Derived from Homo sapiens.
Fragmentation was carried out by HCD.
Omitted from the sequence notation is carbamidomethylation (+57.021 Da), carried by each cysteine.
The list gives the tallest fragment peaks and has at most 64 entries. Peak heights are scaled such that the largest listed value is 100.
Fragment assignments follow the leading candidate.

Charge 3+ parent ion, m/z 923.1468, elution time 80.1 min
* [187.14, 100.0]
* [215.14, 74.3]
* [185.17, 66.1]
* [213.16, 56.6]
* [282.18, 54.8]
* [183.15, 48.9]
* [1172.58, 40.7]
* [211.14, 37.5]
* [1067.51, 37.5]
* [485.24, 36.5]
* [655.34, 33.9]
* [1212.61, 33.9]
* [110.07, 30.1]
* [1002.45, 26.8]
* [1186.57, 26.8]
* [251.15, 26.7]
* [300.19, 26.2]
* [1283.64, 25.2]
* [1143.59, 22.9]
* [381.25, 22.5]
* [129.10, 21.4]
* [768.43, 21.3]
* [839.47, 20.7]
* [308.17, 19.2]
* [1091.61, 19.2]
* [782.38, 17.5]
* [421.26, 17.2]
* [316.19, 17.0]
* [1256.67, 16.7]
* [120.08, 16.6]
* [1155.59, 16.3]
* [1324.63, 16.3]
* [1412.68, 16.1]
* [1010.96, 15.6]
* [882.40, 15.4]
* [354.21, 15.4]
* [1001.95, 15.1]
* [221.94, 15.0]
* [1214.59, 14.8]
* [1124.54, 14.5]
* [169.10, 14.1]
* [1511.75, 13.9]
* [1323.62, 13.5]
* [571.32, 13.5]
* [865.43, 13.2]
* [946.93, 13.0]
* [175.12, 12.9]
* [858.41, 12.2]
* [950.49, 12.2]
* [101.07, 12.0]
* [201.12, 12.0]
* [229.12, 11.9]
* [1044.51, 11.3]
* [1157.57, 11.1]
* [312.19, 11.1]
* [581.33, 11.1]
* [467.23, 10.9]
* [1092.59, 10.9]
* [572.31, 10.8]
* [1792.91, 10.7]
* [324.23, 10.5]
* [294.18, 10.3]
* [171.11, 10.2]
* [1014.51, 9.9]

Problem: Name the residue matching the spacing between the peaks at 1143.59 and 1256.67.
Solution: The gap equals 113.08 and corresponds to leucine or isoleucine (L/I), which has a residue mass of 113.08.

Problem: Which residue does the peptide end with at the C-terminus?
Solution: Aspartate, D.

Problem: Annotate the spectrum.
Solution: 485.24 -> y4+; 655.34 -> y6+ +GL; 768.43 -> y7+ +L; 839.47 -> y8+ +A; 1155.59 -> y11+ +GMQ; 1212.61 -> y12+ +G; 1283.64 -> y13+ +A; 1412.68 -> y14+ +E; 1511.75 -> y15+ +V; 1792.91 -> y18+ +PAI; 213.16 -> b2+ +VL; 300.19 -> b3+ +S; 1143.59 -> b11+; 1256.67 -> b12+ +I; 467.23 -> y4-H2O+; 950.49 -> y9-NH3+; 282.18 -> b3-H2O+; 381.25 -> b4-H2O+; 185.17 -> a2+; 308.17 -> internal GLH; 421.26 -> internal LGLH; 101.07 -> imm Q; 110.07 -> imm H

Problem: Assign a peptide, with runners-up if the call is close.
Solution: VLSVCSSNKPAIVEAGGMQALGLHLTD
Estimated probability: 0.99
Could also be: none

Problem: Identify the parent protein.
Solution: Catenin beta-1 (CTNNB1, P35222), residues 346 to 372.

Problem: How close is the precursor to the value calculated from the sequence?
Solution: Using the theoretical m/z of 923.1421, one obtains an error of +5.1 ppm.